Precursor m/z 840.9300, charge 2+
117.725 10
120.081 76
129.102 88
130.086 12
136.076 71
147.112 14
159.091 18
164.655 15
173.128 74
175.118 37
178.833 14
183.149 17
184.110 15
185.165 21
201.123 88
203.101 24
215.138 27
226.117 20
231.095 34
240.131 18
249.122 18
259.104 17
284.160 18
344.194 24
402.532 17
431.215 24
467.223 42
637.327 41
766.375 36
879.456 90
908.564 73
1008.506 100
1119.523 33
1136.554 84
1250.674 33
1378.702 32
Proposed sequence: SLTELQELEAVYER picked at isotope +1
Confidence: 90%
Modified residues: none; Chemical formula: C73H118N18O27; Calculated mass: 1678.8414 Da; Intensity explained: 62%; Bond coverage: 10 of 13; Protein: Conserved oligomeric Golgi complex subunit 4 (COG4, Q9H9E3); Species: Homo sapiens; Stretches of unproven order: S1-L2, A10-V11, Y12-E13
Peak labels: [(136.076, "imm. Y"), (173.128, "a2+"), (175.118, "y1+"), (201.123, "b2+"), (203.101, "int. TE-CO"), (215.138, "int. LT"), (231.095, "int. TE"), (284.160, "b3-H2O+"), (431.215, "b4+"), (467.223, "y3+"), (637.327, "y5+"), (766.375, "y6+"), (879.456, "y7+"), (1008.506, "y8+"), (1119.523, "y9-NH3+"), (1136.554, "y9+"), (1378.702, "y11+")]

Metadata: Sample from Homo sapiens. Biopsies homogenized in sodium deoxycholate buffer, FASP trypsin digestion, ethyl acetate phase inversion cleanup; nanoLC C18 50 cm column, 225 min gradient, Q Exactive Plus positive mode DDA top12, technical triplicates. Sample details: material: colon mucosa biopsy (sigmoid); clinical group: ulcerative colitis (non-inflamed tissue); method: nanoLC C18, Q Exactive Plus, positive DDA, label-free. The digestion used trypsin. Fragmentation = HCD.